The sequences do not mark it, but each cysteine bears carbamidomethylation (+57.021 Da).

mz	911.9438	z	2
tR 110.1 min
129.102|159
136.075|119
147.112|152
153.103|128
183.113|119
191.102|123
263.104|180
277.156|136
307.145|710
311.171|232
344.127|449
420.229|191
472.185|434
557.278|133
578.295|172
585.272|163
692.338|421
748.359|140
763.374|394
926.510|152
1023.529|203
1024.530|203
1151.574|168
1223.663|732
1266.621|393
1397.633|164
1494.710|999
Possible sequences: {"ISQPMDQIFANSAICK": 0.99}
Calculated mass: 1821.8753 Da
Precursor error: -1.3 ppm
Explained intensity: 77%
Bonds covered: 11 of 15
From protein: Aspartic protease 3 (asp-3, P55956)
Position in protein: 194-209
Taxon: Caenorhabditis elegans
Interpreted peaks:
* 147.11 = y1
* 307.15 = y2
* 420.23 = y3
* 578.30 = y5
* 692.34 = y6
* 763.37 = y7
* 1023.53 = y9
* 1151.57 = y10
* 1266.62 = y11
* 1397.63 = y12
* 1494.71 = y13
* 557.28 = b5
* 129.10 = y1-H2O
* 183.11 = b2-H2O
* 311.17 = b3-H2O
* 344.13 = internal PMD
* 472.19 = internal QPMD
* 585.27 = internal PMDQI
* 1024.53 = y9 M+1

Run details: Source organism: Caenorhabditis elegans. The study asks how C. elegans encodes a learned salt concentration, and seeks neuronal targets of the kinase PKC-1. Neuron-specific proteins were biotinylated by pan-neuronal TurboID and enriched with streptavidin. Total and phosphopeptide profiles were then compared between pkc-1 loss-of-function mutants and worms expressing gain-of-function pkc-1 pan-neuronally, in triplicate. Young adult worms sonicated in PTS buffer; biotinylated proteins enriched on streptavidin agarose; reduced, alkylated, trypsin digested, detergent removed, C18 desalted. Recorded for this sample: material: whole animals, neuronal proteins labelled by TurboID; genotype: pan-neuronal pkc-1(A160E) gain of function; pan-neuronal TurboID; time: young adult; extract: streptavidin-enriched proteins, total peptides. Enzyme: trypsin. Acquisition details: instrument Q Exactive HF, fragmentation HCD.